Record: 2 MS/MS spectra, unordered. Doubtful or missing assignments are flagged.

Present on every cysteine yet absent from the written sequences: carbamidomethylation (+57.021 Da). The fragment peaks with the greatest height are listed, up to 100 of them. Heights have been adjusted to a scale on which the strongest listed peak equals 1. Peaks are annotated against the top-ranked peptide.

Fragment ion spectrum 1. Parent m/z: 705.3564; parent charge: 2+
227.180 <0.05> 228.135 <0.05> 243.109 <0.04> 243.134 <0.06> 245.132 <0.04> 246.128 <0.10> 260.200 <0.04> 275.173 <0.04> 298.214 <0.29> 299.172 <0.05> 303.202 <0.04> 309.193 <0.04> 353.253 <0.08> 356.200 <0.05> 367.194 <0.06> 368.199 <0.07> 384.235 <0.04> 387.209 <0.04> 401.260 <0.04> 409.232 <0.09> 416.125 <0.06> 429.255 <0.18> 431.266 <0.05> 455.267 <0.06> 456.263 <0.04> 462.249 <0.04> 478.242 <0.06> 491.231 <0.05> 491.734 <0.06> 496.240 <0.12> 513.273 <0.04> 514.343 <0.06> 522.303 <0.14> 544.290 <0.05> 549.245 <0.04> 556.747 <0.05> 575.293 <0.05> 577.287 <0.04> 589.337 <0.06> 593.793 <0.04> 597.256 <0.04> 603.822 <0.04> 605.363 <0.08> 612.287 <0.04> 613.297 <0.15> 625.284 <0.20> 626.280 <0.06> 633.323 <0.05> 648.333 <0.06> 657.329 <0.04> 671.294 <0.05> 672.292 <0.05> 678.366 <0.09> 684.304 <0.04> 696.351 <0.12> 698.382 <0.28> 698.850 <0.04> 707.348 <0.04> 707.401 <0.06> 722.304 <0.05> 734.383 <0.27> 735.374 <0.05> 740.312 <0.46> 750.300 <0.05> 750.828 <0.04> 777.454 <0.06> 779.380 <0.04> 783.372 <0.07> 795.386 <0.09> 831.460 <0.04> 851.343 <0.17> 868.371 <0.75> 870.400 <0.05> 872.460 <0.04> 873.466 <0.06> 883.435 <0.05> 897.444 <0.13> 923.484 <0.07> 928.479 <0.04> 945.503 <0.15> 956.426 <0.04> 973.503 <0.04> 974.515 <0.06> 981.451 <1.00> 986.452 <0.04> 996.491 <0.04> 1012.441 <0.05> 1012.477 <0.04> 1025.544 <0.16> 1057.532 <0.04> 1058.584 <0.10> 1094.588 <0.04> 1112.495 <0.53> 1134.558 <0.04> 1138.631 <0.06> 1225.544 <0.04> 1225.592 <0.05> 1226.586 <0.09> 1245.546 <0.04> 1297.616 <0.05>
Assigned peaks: {"367.194": "y3", "496.240": "y4", "625.284": "y5", "740.312": "y6", "868.371": "y7", "981.451": "y8", "491.231": "y8^2+", "1112.495": "y9", "556.747": "y9^2+", "1225.592": "y10", "613.297": "y10^2+", "298.214": "b3", "429.255": "b4", "722.304": "y6-18", "851.343": "y7-17", "897.444": "b8-17", "401.260": "a4", "696.351": "precursor-18^2+", "245.132": "internal LM"}
Candidate sequences:
* LALMLQDEEGYK, 80%
* IALMLQDEEGYK, 15%
The sequence fits with Ile and with Leu.

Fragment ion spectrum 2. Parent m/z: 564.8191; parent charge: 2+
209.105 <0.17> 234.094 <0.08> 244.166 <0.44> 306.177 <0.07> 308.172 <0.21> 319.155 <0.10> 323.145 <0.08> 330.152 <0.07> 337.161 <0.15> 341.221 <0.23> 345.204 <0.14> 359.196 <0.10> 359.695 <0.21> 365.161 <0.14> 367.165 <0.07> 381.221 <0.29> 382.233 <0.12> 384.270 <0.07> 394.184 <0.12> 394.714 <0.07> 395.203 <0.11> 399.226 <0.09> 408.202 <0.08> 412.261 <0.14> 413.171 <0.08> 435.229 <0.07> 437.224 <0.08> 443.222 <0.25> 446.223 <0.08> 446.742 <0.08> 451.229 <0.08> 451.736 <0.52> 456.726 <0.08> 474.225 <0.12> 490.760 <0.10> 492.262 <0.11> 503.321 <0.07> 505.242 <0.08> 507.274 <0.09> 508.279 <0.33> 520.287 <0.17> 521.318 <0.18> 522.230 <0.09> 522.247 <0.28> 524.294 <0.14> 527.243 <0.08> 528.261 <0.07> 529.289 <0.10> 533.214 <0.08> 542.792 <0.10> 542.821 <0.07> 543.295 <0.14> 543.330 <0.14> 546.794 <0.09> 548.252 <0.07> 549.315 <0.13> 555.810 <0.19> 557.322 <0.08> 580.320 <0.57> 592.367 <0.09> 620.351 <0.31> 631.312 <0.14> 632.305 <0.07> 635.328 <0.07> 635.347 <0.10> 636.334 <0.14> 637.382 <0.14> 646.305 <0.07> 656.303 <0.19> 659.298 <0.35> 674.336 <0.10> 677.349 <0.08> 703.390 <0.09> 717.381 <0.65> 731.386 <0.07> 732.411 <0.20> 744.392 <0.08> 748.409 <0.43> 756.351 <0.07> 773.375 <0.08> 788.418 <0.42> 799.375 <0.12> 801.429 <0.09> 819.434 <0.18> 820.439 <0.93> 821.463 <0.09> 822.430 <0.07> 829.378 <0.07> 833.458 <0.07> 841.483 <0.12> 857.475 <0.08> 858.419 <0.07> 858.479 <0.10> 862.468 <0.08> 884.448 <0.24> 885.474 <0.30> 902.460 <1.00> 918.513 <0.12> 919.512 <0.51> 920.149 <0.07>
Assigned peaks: {"244.166": "y2", "381.221": "y3", "580.320": "y5", "717.381": "y6", "359.196": "y6^2+", "788.418": "y7", "394.714": "y7^2+", "902.460": "y8", "451.736": "y8^2+", "508.279": "y9^2+", "341.221": "b3", "412.261": "b4", "549.315": "b5", "620.351": "b6", "748.409": "b7", "885.474": "b8", "492.262": "y4-17", "443.222": "y8-17^2+", "731.386": "b7-17", "521.318": "a5", "857.475": "a8", "555.810": "precursor-18^2+", "323.145": "internal NAH", "337.161": "internal HAQ", "394.184": "internal NAHA", "408.202": "internal AHAQ", "474.225": "internal HAQH"}
Candidate sequences:
* LINAHAQHPK, 50%
* IINAHAQHPK, 50%
The sequence fits with Ile and with Leu.

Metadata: Sample origin: Adineta vaga. Sample details: material: whole animal soluble protein extract. The protease used was trypsin. Note that the instrument was timsTOF Pro.